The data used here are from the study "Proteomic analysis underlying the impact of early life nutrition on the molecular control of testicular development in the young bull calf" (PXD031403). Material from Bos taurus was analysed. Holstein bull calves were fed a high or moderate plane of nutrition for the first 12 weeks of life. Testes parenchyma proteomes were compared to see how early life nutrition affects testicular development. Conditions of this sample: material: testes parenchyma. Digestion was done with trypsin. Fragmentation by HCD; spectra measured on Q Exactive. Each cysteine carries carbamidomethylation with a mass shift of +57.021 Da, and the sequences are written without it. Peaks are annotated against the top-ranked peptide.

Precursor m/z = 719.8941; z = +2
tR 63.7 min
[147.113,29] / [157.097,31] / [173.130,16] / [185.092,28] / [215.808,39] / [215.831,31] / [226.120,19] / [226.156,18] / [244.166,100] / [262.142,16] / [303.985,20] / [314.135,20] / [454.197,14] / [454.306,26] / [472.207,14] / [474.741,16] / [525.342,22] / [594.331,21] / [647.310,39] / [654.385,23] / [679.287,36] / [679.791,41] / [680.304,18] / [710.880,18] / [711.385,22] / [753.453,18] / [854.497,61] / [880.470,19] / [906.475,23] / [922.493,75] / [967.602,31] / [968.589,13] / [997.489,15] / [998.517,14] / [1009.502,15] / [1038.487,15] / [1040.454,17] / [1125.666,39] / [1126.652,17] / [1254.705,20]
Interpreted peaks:
m/z 147.113: y1
m/z 244.166: y2
m/z 454.306: y4
m/z 525.342: y5
m/z 654.385: y6
m/z 753.453: y7
m/z 854.497: y8
m/z 1125.666: y11
m/z 1254.705: y12
m/z 185.092: b2
m/z 314.135: b3
m/z 472.207: b5
m/z 226.156: y2-H2O
m/z 454.197: b5-H2O
m/z 157.097: a2
m/z 710.880: precursor-H2O^2
m/z 711.385: precursor-NH3^2
Sequences that fit:
#1 SPEGTLTVEAPLPK [almost certain, 99%]
Chemical formula: C64H107N15O22
Calculated monoisotopic mass: 1437.7715 Da
Error: +1.5 ppm
Intensity explained: 47%
Protein match: Heat shock protein beta-1 (HSPB1, Q3T149)
Position in protein: 154-167
Order not shown by the fragments: S1-P2, G4-T5, P11-L12